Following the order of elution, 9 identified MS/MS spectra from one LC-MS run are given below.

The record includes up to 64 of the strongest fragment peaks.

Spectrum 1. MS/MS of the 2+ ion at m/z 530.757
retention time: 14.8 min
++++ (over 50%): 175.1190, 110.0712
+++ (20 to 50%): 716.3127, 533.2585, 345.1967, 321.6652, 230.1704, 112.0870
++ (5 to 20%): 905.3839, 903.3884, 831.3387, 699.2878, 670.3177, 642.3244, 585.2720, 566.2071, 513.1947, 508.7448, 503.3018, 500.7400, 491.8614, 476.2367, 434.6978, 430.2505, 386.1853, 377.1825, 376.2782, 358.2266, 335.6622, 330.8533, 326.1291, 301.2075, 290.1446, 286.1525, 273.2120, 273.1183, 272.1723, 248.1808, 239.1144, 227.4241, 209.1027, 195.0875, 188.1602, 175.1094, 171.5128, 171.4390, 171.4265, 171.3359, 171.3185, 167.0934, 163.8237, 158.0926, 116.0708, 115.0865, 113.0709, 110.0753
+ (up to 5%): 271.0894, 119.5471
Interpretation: [TMT6plex]-DMGHTDR (confidence 0.95)
Share of listed intensity explained: 64%
Bond coverage: 6 of 6
Measured neutral mass: 1059.499 Da
Order not shown by the fragments: none
Ions assigned:
110.0712: imm. H
112.0870: imm. R-NH3
158.0926: y1-NH3+
167.0934: internal-GH-CO
175.1190: y1+
195.0875: internal-GH
230.1704: whole tag
239.1144: internal-HT
273.1183: y2-NH3+
290.1446: y2+
326.1291: internal-MGH
335.6622: b4++
345.1967: b1+
377.1825: b5-H2O++
386.1853: b5++
434.6978: b6-H2O++
476.2367: b2+
533.2585: b3+
585.2720: y5+
642.3244: a4+
670.3177: b4+
699.2878: y6-NH3+
716.3127: y6+

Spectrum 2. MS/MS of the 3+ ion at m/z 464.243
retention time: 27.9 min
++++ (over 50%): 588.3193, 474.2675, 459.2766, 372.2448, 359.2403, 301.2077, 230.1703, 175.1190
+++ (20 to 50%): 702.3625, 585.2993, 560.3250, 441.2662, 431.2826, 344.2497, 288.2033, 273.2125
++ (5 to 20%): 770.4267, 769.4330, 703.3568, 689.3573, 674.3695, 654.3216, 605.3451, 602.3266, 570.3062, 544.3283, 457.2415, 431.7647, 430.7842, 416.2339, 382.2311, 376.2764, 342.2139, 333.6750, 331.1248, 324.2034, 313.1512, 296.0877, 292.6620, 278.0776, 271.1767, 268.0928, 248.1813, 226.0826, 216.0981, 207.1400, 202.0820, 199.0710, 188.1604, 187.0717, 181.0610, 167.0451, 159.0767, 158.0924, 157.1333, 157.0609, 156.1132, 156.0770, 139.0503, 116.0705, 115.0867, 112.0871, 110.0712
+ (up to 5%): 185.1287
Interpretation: [TMT6plex]-AASENSQDALR (confidence 0.99)
Share of listed intensity explained: 80%
Bond coverage: 10 of 10
Taxon: Homo sapiens
Measured neutral mass: 1389.707 Da
Order not shown by the fragments: none
Ions assigned:
112.0871: imm. R-NH3
157.1333: internal-AL-CO
158.0924: y1-NH3+
159.0767: internal-AS
175.1190: y1+
185.1287: internal-AL
187.0717: internal-DA
202.0820: internal-NS
216.0981: internal-SQ
230.1703: whole tag
271.1767: y2-NH3+
273.2125: a1+
288.2033: y2+
292.6620: y5-H2O++
301.2077: b1+
331.1248: internal-SEN
342.2139: y3-NH3+
344.2497: a2+
359.2403: y3+
372.2448: b2+
431.2826: a3+
441.2662: b3-H2O+
457.2415: y4-NH3+
459.2766: b3+
474.2675: y4+
560.3250: a4+
570.3062: b4-H2O+
585.2993: y5-NH3+
588.3193: b4+
602.3266: y5+
674.3695: a5+
689.3573: y6+
702.3625: b5+

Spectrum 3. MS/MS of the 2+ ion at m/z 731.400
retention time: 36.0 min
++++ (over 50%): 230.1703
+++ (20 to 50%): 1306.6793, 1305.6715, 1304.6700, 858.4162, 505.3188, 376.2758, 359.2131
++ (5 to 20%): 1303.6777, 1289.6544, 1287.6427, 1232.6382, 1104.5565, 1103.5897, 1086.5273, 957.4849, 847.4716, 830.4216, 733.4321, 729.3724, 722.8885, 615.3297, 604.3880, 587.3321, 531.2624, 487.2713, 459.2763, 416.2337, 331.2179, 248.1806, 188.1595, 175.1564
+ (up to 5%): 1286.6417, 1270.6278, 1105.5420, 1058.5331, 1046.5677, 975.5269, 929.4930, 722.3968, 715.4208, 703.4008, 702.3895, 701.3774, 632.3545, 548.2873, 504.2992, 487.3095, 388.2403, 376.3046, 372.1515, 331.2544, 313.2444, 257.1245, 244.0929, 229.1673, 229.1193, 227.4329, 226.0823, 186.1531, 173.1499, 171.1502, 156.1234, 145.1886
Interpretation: [TMT6plex]-EGAQNEVEK[TMT6plex] (confidence 0.99)
Share of listed intensity explained: 70%
Bond coverage: 8 of 8
Taxon: Homo sapiens
Measured neutral mass: 1460.785 Da
Order not shown by the fragments: none
Ions assigned:
226.0823: internal-NE-H2O
229.1193: internal-EV
230.1703: whole tag
244.0929: internal-NE
257.1245: internal-GAQ
331.2179: a1+
359.2131: b1+
372.1515: internal-QNE
376.2758: y1+
388.2403: a2+
416.2337: b2+
459.2763: a3+
487.2713: b3+
487.3095: y2-H2O+
505.3188: y2+
587.3321: a4+
604.3880: y3+
615.3297: b4+
701.3774: a5+
715.4208: y4-H2O+
722.3968: prec-H2O++
722.8885: prec-NH3++
729.3724: b5+
733.4321: y4+
830.4216: a6+
847.4716: y5+
858.4162: b6+
929.4930: a7+
957.4849: b7+
975.5269: y6+
1046.5677: y7+
1058.5331: a8+
1086.5273: b8+
1103.5897: y8+

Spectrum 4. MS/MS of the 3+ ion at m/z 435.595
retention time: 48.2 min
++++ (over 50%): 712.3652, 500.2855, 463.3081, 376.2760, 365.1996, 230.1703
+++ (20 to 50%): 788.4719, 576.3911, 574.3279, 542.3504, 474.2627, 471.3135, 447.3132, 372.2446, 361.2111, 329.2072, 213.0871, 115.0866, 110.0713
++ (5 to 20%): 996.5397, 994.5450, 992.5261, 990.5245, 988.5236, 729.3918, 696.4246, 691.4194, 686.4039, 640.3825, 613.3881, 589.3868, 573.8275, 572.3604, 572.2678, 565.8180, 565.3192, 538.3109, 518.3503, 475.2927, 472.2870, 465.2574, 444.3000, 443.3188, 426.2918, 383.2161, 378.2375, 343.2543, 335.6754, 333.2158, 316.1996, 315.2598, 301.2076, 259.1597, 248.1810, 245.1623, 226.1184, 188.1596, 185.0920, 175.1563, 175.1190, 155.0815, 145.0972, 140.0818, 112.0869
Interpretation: [TMT6plex]-MRPDLSK[TMT6plex] (confidence 0.90)
Share of listed intensity explained: 48%
Bond coverage: 6 of 6
Taxon: Homo sapiens
Measured neutral mass: 1303.763 Da
Order not shown by the fragments: none
Ions assigned:
112.0869: imm. R-NH3
230.1703: whole tag
259.1597: b2++
333.2158: a1+
361.2111: b1+
365.1996: b4++
376.2760: y1+
463.3081: y2+
465.2574: b6++
500.2855: b2-NH3+
576.3911: y3+
691.4194: y4+
712.3652: b4-NH3+
729.3918: b4+
788.4719: y5+

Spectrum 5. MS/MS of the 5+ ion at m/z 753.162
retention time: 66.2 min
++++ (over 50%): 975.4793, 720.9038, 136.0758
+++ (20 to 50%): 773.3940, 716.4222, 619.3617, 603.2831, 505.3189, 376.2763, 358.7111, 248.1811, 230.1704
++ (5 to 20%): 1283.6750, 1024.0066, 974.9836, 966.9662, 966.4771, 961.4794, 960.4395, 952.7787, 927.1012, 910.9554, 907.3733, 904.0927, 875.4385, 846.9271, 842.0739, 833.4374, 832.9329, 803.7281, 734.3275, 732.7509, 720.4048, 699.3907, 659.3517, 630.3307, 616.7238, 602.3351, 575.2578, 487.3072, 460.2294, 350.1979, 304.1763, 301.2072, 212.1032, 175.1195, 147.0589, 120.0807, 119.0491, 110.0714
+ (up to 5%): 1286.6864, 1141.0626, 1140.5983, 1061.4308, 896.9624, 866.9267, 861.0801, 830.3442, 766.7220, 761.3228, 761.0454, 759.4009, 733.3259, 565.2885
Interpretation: [+229.1629]-EEDLEDK[+229.1629]NNFGAEPPHQNGEC[+71.0371]YPNEK[+229.1629] (confidence 0.90)
Taxon: Homo sapiens
Measured neutral mass: 3760.774 Da
Ions assigned:
110.0714: imm. H
120.0807: imm. F
136.0758: imm. Y
212.1032: internal-PN
230.1704: whole tag
350.1979: y4-NH3++
358.7111: y4++
376.2763: y1+
460.2294: internal-PPHQ
487.3072: y2-H2O+
505.3189: y2+
602.3351: y3-NH3+
603.2831: b3+
619.3617: y3+
659.3517: b7++
699.3907: y4-NH3+
761.0454: b16+++
773.3940: b9++
803.7281: b17+++
846.9271: b10++
866.9267: b11-NH3++
875.4385: b11++
910.9554: b12++
960.4395: b6+
966.4771: b13-H2O++
966.9662: b13-NH3++
975.4793: b13++
1024.0066: b14++
1141.0626: b16++

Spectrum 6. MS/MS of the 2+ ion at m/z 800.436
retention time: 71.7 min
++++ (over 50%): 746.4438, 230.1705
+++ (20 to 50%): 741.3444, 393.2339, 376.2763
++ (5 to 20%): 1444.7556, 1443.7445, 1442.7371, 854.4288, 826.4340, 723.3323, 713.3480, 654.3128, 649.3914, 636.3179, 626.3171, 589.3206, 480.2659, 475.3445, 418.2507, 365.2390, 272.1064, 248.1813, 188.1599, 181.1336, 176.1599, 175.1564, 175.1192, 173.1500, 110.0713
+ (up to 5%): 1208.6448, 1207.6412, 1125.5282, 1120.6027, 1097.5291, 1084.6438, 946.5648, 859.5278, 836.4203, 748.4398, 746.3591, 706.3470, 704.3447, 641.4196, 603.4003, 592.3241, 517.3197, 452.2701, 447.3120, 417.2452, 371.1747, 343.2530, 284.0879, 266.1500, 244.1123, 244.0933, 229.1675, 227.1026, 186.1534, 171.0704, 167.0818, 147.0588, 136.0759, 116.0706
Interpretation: [+229.1629]-YSC[+71.0371]SLPC[+71.0371]VK[+229.1629] (confidence 0.90)
Taxon: Homo sapiens
Measured neutral mass: 1598.857 Da
Ions assigned:
136.0759: imm. Y
230.1705: whole tag
244.1123: internal-PC[+71.0371]-CO
272.1064: internal-PC[+71.0371]
365.2390: a1+
371.1747: internal-PC[+71.0371]V
376.2763: y1+
393.2339: b1+
452.2701: a2+
475.3445: y2+
480.2659: b2+
626.3171: a3+
649.3914: y3+
654.3128: b3+
713.3480: a4+
723.3323: b4-H2O+
741.3444: b4+
746.4438: y4+
826.4340: a5+
836.4203: b5-H2O+
854.4288: b5+
859.5278: y5+
946.5648: y6+
1097.5291: a7+
1120.6027: y7+
1125.5282: b7+
1207.6412: y8+
1208.6448: y8+ 13C

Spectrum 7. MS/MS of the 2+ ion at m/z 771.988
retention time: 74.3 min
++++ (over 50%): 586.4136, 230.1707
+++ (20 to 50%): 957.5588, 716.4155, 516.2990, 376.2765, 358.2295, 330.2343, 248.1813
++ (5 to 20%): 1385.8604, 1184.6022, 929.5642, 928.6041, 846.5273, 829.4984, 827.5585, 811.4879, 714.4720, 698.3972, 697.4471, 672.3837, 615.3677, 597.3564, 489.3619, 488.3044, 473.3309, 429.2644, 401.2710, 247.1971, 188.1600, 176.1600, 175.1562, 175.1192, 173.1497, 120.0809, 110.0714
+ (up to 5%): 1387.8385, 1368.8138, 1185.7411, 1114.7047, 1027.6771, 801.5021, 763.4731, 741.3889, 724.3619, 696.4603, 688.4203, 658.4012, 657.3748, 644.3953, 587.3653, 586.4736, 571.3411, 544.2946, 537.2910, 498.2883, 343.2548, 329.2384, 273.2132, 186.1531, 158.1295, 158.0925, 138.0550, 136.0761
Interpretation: [TMT6plex]-QASVTLQPLK[TMT6plex] (confidence 0.99)
Share of listed intensity explained: 72%
Bond coverage: 9 of 9
Taxon: Homo sapiens
Measured neutral mass: 1541.961 Da
Order not shown by the fragments: none
Ions assigned:
230.1707: whole tag
330.2343: a1+
358.2295: b1+
376.2765: y1+
401.2710: a2+
429.2644: b2+
488.3044: a3+
489.3619: y2+
498.2883: b3-H2O+
516.2990: b3+
586.4136: y3+
597.3564: b4-H2O+
615.3677: b4+
688.4203: a5+
696.4603: y4-H2O+
697.4471: y4-NH3+
714.4720: y4+
716.4155: b5+
763.4731: prec-NH3++
801.5021: a6+
811.4879: b6-H2O+
827.5585: y5+
829.4984: b6+
928.6041: y6+
929.5642: a7+
957.5588: b7+
1027.6771: y7+
1114.7047: y8+
1185.7411: y9+

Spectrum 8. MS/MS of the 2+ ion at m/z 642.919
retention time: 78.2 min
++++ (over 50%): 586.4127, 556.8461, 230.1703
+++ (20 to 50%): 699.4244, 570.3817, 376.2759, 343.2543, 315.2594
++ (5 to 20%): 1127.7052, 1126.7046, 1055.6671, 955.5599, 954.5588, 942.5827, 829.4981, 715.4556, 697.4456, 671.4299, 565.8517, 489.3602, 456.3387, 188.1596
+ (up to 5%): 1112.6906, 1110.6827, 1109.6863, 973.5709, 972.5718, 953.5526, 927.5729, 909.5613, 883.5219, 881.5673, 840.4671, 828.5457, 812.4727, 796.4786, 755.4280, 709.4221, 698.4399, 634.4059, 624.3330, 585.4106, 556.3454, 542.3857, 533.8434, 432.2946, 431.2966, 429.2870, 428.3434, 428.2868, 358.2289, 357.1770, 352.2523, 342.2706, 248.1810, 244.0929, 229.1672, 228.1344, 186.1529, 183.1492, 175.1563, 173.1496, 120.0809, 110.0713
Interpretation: [TMT6plex]-ILNEPLK[TMT6plex] (confidence 0.99)
Share of listed intensity explained: 69%
Bond coverage: 6 of 6
Taxon: Homo sapiens
Measured neutral mass: 1283.823 Da
Order not shown by the fragments: none
Ions assigned:
228.1344: internal-LN
230.1703: whole tag
244.0929: internal-NE
315.2594: a1+
343.2543: b1+
357.1770: internal-LNE
358.2289: y4++
376.2759: y1+
428.3434: a2+
456.3387: b2+
489.3602: y2+
542.3857: a3+
570.3817: b3+
586.4127: y3+
634.4059: prec-NH3++
671.4299: a4+
697.4456: y4-H2O+
699.4244: b4+
715.4556: y4+
796.4786: b5+
812.4727: y5-NH3+
829.4981: y5+
881.5673: a6+
909.5613: b6+
942.5827: y6+

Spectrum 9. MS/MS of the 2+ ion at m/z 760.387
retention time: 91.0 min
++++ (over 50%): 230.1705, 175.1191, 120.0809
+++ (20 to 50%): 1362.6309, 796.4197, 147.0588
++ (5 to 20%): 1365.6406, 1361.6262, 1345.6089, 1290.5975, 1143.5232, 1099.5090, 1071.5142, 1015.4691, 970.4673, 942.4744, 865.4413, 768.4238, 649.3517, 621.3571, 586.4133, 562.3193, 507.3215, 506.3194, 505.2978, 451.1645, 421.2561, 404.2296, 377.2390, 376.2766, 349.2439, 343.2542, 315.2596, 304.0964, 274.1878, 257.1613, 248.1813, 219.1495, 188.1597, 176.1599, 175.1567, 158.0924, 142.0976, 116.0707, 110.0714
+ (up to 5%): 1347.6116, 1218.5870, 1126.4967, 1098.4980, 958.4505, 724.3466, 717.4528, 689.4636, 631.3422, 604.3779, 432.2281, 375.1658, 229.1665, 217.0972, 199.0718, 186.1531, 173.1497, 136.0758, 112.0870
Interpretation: [+229.1629]-FQGSFC[+71.0371]EFVR (confidence 0.90)
Taxon: Homo sapiens
Measured neutral mass: 1518.759 Da
Ions assigned:
112.0870: imm. R-NH3
120.0809: imm. F
158.0924: y1-NH3+
175.1191: y1+
230.1705: whole tag
257.1613: y2-NH3+
274.1878: y2+
304.0964: internal-C[+71.0371]E
349.2439: a1+
377.2390: b1+
404.2296: y3-NH3+
421.2561: y3+
451.1645: internal-FC[+71.0371]E
505.2978: b2+
562.3193: b3+
621.3571: a4+
631.3422: b4-H2O+
649.3517: b4+
724.3466: y5+
768.4238: a5+
796.4197: b5+
942.4744: a6+
958.4505: y7+
970.4673: b6+
1015.4691: y8+
1071.5142: a7+
1099.5090: b7+
1126.4967: y9-NH3+
1143.5232: y9+

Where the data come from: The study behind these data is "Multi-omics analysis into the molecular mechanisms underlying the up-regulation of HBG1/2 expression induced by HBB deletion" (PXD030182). The sample material stems from Homo sapiens. The sample: strain: HUDEP2; material: cells; mixed conditions: wild type and HBB knockout. Digestion protease: trypsin. Spectra from LTQ Orbitrap, fragmentation method HCD.